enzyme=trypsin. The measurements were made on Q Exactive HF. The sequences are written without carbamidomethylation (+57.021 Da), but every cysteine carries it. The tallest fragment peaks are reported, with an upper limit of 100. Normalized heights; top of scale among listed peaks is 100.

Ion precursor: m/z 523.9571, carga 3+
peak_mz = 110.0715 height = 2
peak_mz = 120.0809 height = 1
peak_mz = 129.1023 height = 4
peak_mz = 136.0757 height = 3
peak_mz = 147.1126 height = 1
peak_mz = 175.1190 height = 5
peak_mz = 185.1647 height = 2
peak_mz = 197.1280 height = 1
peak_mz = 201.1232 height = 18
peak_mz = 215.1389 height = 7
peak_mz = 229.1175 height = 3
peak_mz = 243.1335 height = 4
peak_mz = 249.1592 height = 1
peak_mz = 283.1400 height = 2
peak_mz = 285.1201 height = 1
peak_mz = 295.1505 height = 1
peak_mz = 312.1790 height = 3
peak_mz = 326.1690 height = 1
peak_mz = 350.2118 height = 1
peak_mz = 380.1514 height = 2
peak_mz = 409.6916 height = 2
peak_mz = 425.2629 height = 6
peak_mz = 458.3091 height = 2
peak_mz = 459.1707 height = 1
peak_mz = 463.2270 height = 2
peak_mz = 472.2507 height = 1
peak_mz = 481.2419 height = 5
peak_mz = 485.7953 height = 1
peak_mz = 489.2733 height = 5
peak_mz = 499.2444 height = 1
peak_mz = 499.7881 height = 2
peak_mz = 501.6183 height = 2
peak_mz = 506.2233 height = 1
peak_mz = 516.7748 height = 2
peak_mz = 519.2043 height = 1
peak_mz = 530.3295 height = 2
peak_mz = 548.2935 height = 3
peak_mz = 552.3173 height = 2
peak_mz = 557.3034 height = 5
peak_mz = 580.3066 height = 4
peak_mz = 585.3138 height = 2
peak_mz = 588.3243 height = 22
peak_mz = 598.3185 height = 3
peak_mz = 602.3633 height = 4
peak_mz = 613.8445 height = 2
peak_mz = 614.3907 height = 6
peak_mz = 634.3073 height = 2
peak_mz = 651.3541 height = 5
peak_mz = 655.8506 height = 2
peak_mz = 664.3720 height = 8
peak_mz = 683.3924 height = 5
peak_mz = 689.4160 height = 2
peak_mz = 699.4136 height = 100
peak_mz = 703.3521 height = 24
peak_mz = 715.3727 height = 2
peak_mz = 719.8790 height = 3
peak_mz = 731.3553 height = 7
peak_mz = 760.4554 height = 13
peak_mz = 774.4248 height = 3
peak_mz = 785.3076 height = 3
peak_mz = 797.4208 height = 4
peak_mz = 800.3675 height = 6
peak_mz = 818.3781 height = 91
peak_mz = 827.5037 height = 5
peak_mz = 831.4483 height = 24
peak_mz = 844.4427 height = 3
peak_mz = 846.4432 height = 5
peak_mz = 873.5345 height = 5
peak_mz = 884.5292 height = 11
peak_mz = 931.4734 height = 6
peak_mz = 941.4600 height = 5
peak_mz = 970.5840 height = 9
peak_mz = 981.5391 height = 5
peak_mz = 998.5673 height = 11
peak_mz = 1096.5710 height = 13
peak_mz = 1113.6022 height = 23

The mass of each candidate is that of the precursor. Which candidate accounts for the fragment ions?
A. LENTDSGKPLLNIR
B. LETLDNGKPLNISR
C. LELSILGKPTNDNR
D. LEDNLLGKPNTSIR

Selected: B, LETLDNGKPLNISR. In terms of matched b and y ions, the counts are 3 for A, 15 for B, 4 for C and 4 for D.

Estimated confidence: confident
Peak annotations: 175.1190 y1, 201.1232 int(IS), 215.1389 a2, 229.1175 int(LD), 243.1335 b2, 326.1690 b3-H2O, 350.2118 y6++, 472.2507 y4-NH3, 489.2733 y4, 499.7881 y9++, 548.2935 y10-H2O++, 557.3034 y10++, 598.3185 b11++, 602.3633 y5, 613.8445 y11++, 655.8506 y12-NH3++, 664.3720 y12++, 699.4136 y6, 719.8790 y13-H2O++, 827.5037 y7, 884.5292 y8, 981.5391 y9-NH3, 998.5673 y9, 1096.5710 y10-NH3, 1113.6022 y10